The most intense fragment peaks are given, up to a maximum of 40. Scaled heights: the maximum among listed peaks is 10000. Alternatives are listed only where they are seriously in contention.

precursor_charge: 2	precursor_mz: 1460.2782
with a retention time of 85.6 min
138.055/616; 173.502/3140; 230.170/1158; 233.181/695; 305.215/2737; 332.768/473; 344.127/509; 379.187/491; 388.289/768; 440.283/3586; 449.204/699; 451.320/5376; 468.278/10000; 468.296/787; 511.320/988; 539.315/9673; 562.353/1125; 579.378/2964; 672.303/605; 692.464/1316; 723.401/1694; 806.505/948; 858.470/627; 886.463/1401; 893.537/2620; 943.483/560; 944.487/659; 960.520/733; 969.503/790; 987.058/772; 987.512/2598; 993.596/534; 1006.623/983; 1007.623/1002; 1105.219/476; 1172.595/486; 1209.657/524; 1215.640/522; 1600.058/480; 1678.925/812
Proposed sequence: (tmtpro)-YAPSYTPSAPMDTNLLSNIQK(tmtpro) (confidence 99%)
Modified residues: a TMTpro tag on the N-terminus and a TMTpro tag on K21
Chemical formula: C118[13C]14H209N27[15N]4O40S
Calculated mass: 2918.5345 Da
Mass error: +2.5 ppm
Share of listed intensity explained: 78%
Backbone bonds with an ion: 11 of 20
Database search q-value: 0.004
Source protein: Vacuolar protein sorting-associated protein 51 homolog (Vps51, A6HZC7)
Order not fixed by the main ion series: P3-S4, P7-L15
Peak annotations: y1 = 451.320, y2 = 579.378, y3 = 692.464, y4 = 806.505, y5 = 893.537, y6 = 1006.623, b1 = 468.278, b2 = 539.315, b4 = 723.401, b5 = 886.463, b6 = 987.512, y2-17 = 562.353, b6-18 = 969.503, a1 = 440.283, a2 = 511.320, a5 = 858.470, internal PMD = 344.127, internal PSYT = 449.204, internal PMDTNL = 672.303, intact tag = 305.215, y6 isotope = 1007.623

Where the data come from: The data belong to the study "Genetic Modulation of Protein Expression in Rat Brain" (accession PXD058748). The sample material stems from Rattus norvegicus. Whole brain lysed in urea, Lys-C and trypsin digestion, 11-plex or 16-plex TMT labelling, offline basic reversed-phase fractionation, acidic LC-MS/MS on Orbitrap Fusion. Experimental condition: material: whole brain. Digestion was done with trypsin. For these measurements the instrument was Orbitrap Fusion and fragmentation was done by HCD.